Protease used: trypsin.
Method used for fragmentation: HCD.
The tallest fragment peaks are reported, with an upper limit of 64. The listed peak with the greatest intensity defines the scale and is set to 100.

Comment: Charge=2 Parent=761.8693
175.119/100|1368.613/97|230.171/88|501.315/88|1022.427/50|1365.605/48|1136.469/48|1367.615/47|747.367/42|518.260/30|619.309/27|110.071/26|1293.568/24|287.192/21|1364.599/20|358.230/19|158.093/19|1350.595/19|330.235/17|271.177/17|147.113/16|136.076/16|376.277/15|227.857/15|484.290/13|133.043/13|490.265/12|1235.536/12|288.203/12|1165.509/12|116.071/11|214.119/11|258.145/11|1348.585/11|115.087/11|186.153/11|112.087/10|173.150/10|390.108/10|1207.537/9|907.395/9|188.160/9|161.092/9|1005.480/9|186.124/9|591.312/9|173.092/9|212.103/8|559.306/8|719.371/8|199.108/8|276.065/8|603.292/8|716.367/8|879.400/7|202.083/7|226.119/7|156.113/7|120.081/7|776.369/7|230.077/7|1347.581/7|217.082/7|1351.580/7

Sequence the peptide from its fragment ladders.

Precursor m/z 761.8693, charge 2+, neutral mass 1521.724 Da.

y series read C-terminus first; origin at water plus a proton (19.018):
y1 175.119: +156.101 = R
y2 288.203: +113.084 = L/I
y4 501.315: +213.112 = maybe G + R, or N + V; order not shown
y6 776.369: +275.054 = maybe C(+57.02) + D; order not shown
y8 1005.480: +229.111 = maybe Q + T; order not shown
y9 1165.509: +160.029 = C(+57.02)
Gap between the last y ion and the whole peptide (MH+): 357.22 = maybe Q, or A + G, after taking off the terminal +229.16; order not shown

The b series goes from the N-terminus, and its starting value is a proton (1.007):
b1 287.192: +286.185 = G with the terminal +229.16
b2 358.230: +71.038 = A
b3 518.260: +160.030 = C(+57.02)
b4 619.309: +101.049 = T
b5 747.367: +128.058 = Q
b6 907.395: +160.028 = C(+57.02)
b7 1022.427: +115.032 = D
b8 1136.469: +114.042 = N
b9 1235.536: +99.067 = V
Remainder from the last b ion to MH+ minus water: 269.18 = maybe L/I + R; order not shown

It matches (+229.16)-GAC(+57.02)TQC(+57.02)DNVIR, which is 1521.723 Da by calculation. Telling L from I takes more than these masses.

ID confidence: 99%
Interpreted peaks: 175.119 (y1); 288.203 (y2); 501.315 (y4); 776.369 (y6); 1005.480 (y8); 1165.509 (y9); 287.192 (b1); 358.230 (b2); 518.260 (b3); 619.309 (b4); 747.367 (b5); 907.395 (b6); 1022.427 (b7); 1136.469 (b8); 1235.536 (b9); 158.093 (y1-NH3); 271.177 (y2-NH3); 484.290 (y4-NH3); 330.235 (a2); 490.265 (a3); 591.312 (a4); 719.371 (a5); 879.400 (a6); 1207.537 (a9); 186.124 (internal NV-CO); 202.083 (internal DN-CO); 214.119 (internal NV); 230.077 (internal DN); 276.065 (internal C(+57.02)D); 390.108 (internal C(+57.02)DN); 112.087 (imm R-NH3); 133.043 (imm C(cam)); 230.171 (whole tag)